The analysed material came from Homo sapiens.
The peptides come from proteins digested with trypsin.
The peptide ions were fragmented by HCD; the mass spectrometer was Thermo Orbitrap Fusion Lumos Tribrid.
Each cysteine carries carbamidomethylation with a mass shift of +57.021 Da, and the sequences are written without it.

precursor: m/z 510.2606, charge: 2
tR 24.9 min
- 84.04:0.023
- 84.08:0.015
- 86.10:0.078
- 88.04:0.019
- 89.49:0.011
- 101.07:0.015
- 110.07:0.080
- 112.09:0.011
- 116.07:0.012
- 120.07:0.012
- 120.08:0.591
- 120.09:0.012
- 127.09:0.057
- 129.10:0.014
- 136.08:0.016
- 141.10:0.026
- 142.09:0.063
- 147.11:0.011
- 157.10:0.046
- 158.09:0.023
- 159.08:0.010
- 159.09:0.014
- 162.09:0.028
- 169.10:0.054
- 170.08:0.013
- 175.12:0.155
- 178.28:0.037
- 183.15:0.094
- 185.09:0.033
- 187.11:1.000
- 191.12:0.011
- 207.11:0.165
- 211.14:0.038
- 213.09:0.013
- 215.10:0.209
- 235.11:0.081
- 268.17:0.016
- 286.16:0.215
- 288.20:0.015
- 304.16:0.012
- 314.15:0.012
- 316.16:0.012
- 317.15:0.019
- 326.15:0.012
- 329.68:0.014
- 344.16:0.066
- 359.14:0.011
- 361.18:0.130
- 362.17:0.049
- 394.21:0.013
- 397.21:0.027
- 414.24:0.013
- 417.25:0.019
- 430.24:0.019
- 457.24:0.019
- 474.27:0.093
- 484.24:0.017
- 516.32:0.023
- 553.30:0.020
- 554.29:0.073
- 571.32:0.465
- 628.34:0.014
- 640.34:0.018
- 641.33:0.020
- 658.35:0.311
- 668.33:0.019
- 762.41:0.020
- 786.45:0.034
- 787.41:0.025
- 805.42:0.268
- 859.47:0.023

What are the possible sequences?
DVFSPIGER - 99%

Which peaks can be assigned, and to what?
187.11 [a2]; 120.08 [Imm-F]; 571.32 [y5]; 658.35 [y6]; 805.42 [y7]; 286.16 [y5^2]; 215.10 [b2]; 207.11 [int. FS-28]; 175.12 [y1]; 361.18 [y3]; 183.15 [int. PI-28]; 474.27 [y4]; 235.11 [int. FS]; 86.10 [Imm-L/I]; 554.29 [y5-17]; 344.16 [b3-18]; 362.17 [b3]; 157.10 [int. SP-28]; 211.14 [int. PI]; 185.09 [int. SP]; 397.21 [int. PIGE]; 787.41 [y7-18]; 158.09 [y1-17]; 84.04 [Imm-E-18]; 641.33 [b6-18]; 553.30 [y5-18]; 88.04 [a1]; 457.24 [y4-17]; 640.34 [y6-18]; 268.17 [int. PIG]; 329.68 [y6^2]; 394.21 [y7-18^2]; 304.16 [y2]; 112.09 [Imm-R-17]